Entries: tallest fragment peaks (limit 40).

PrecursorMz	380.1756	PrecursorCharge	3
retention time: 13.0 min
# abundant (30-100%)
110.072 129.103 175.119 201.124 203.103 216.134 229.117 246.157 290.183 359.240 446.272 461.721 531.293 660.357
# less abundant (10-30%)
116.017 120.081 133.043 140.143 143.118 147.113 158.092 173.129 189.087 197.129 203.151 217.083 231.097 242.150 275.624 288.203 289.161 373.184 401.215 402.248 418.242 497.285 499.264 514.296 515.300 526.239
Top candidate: SERC(+57.02)C(+57.02)SLAR
Chance of being right: 99%
Modified residues: carbamidomethylation on C4 and carbamidomethylation on C5
Chemical formula: C42H75N17O16S2
Theoretical neutral mass: 1137.5019 Da
Precursor mass error: +2.7 ppm
Bonds covered: 7 of 8
Species: Homo sapiens
Neutral mass: 1137.505 Da
Order not fixed by the main ion series: none
Fragment ions: Imm-C(cam) 133.043, y1-NH3 158.092, y1 175.119, a2 189.087, b2 217.083, y2 246.157, y3 359.240, b3 373.184, y4 446.272, y7++ 461.721, y8++ 526.239

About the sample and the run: This sample is of Homo sapiens origin. Proteolysis: trypsin. Setup: Q Exactive, HCD.